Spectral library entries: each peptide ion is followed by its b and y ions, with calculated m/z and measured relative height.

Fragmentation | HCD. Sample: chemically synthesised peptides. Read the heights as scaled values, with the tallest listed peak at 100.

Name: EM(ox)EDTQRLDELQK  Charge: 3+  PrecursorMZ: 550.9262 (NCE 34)
147.113 49 y(1)
275.171 16 y(2)
277.085 7 b(2)
388.255 16 y(3)
451.259 9 y(7)²⁺
515.288 13 y(8)²⁺
517.298 16 y(4)
565.812 59 y(9)²⁺
623.325 51 y(10)²⁺
632.325 13 y(5)
687.847 100 y(11)²⁺
745.409 7 y(6)
761.364 3 y(12)²⁺

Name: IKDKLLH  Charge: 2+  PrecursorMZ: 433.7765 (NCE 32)
156.077 100 y(1)
242.186 9 b(2)
269.161 31 y(2)
357.213 20 b(3)
377.235 61 y(6)²⁺
382.245 14 y(3)
485.308 11 b(4)
510.340 16 y(4)
598.392 29 b(5)
625.367 76 y(5)
711.476 10 b(6)
753.462 42 y(6)

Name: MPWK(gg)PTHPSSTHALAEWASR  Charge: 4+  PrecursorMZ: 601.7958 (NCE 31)
175.119 10 y(1)
229.101 8 b(2)
262.151 6 y(2)
333.188 18 y(3)
415.180 10 b(3)
471.569 17 y(13)³⁺
496.742 6 b(7)²⁺
501.238 33 b(12)³⁺
519.267 56 y(4)
520.767 8 y(9)²⁺
524.917 20 b(13)³⁺
562.612 9 b(14)³⁺
571.291 6 y(10)²⁺
583.289 17 y(16)³⁺
586.291 13 b(15)³⁺
629.305 6 b(16)³⁺
648.310 49 y(5)
657.318 9 b(4)
658.323 14 y(12)²⁺
664.001 22 y(17)³⁺
682.824 9 b(11)²⁺
706.849 77 y(13)²⁺
715.011 4 b(18)³⁺
719.347 100 y(6)
726.028 27 y(18)³⁺
751.354 15 b(12)²⁺
758.379 66 y(19)³⁺
775.379 11 y(14)²⁺
786.872 13 b(13)²⁺
825.903 4 y(15)²⁺
832.431 56 y(7)
874.429 64 y(16)²⁺
903.468 33 y(8)
992.477 8 b(7)
995.498 10 y(17)²⁺
1040.527 4 y(9)
1412.692 4 y(13)

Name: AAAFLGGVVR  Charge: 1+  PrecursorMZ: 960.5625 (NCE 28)
175.119 100 y(1)
214.119 21 b(3)
274.187 9 y(2)
361.187 33 b(4)
430.277 7 y(4)
474.271 29 b(5)
487.299 10 y(5)
531.293 12 b(6)
588.314 28 b(7)
600.383 5 y(6)
687.382 54 b(8)
747.451 6 y(7)
786.451 18 b(9)
818.488 4 y(8)

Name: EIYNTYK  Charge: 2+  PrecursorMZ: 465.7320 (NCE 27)
147.113 13 y(1)
243.134 5 b(2)
310.176 16 y(2)
344.669 23 y(5)²⁺
401.211 2 y(6)²⁺
411.224 28 y(3)
525.267 55 y(4)
688.330 100 y(5)
801.414 2 y(6)

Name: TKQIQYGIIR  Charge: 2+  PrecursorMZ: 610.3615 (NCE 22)
175.119 12 y(1)
230.150 69 b(2)
288.203 7 y(2)
358.208 28 b(3)
401.287 2 y(3)
458.309 13 y(4)
471.293 17 b(4)
495.790 10 y(8)²⁺
559.838 15 y(9)²⁺
599.351 10 b(5)
621.372 26 y(5)
749.430 36 y(6)
762.414 6 b(6)
862.515 48 y(7)
932.520 4 b(8)
990.573 100 y(8)
1045.604 7 b(9)

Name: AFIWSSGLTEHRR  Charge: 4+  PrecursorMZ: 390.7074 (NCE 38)
175.119 100 y(1)
219.113 49 b(2)
234.643 37 y(3)²⁺
290.163 2 y(7)³⁺
299.164 9 y(4)²⁺
331.220 3 y(2)
332.197 6 b(3)
349.688 39 y(5)²⁺
406.230 17 y(6)²⁺
410.211 3 y(10)³⁺
434.741 61 y(7)²⁺
468.279 13 y(3)
478.257 32 y(8)²⁺
518.276 5 b(4)
521.773 27 y(9)²⁺
614.813 8 y(10)²⁺
615.301 7 b(11)²⁺
698.369 7 y(5)

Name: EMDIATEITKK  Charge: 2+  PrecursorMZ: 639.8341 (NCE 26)
147.113 7 y(1)
261.090 10 b(2)
275.208 6 y(2)
376.117 27 b(3)
376.255 11 y(3)
395.737 1 y(7)²⁺
452.279 11 y(8)²⁺
489.201 7 b(4)
489.340 9 y(4)
509.793 21 y(9)²⁺
560.238 4 b(5)
575.313 13 y(10)²⁺
618.382 13 y(5)
719.430 41 y(6)
790.467 100 y(7)
903.551 22 y(8)
1018.578 54 y(9)

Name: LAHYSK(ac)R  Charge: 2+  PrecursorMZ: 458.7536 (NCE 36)
175.119 35 y(1)
185.128 34 b(2)
322.187 9 b(3)
345.224 8 y(2)
366.693 47 y(5)²⁺
402.212 7 y(6)²⁺
432.257 50 y(3)
485.251 6 b(4)
595.320 100 y(4)
732.379 18 y(5)

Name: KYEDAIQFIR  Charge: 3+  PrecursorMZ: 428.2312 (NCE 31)
175.119 35 y(1)
218.139 1 y(3)²⁺
288.203 17 y(2)
292.166 4 b(2)
421.208 15 b(3)
435.271 69 y(3)
536.235 18 b(4)
563.330 100 y(4)
607.272 67 b(5)
676.414 3 y(5)
720.356 11 b(6)

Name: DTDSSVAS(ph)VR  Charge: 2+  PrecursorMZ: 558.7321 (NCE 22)
175.119 18 y(1)
217.082 74 b(2)
274.187 13 y(2)
306.149 2 y(5)²⁺
332.109 37 b(3)
349.665 3 y(6)²⁺
393.181 5 y(7)²⁺
419.141 40 b(4)
441.186 41 y(3)
450.695 10 y(8)²⁺
506.173 12 b(5)
512.223 80 y(4)
605.241 14 b(6)
611.291 63 y(5)
676.278 10 b(7)
698.323 85 y(6)
785.355 70 y(7)
900.382 100 y(8)

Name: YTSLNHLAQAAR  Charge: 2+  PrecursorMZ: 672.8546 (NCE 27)
175.119 14 y(1)
246.156 8 y(2)
265.118 15 b(2)
317.193 13 y(3)
352.150 7 b(3)
383.720 10 y(7)²⁺
440.741 21 y(8)²⁺
445.252 15 y(4)
465.234 3 b(4)
497.283 23 y(9)²⁺
516.289 53 y(5)
540.799 100 y(10)²⁺
579.277 10 b(5)
591.323 57 y(11)²⁺
629.373 46 y(6)
716.336 21 b(6)
766.432 58 y(7)
829.420 21 b(7)
880.475 61 y(8)
900.457 9 b(8)
993.559 9 y(9)
1028.516 8 b(9)
1080.591 31 y(10)
1099.553 6 b(10)
1170.590 10 b(11)
1181.639 4 y(11)

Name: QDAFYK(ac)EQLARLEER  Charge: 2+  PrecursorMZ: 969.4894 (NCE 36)
175.119 38 y(1)
244.093 23 b(2)
304.162 56 y(2)
315.130 33 b(3)
507.788 12 y(8)²⁺
546.288 7 y(4)
572.309 4 y(9)²⁺
738.894 4 y(11)²⁺
812.428 5 y(12)²⁺
847.947 100 y(13)²⁺
1313.717 4 y(10)
1634.817 7 b(13)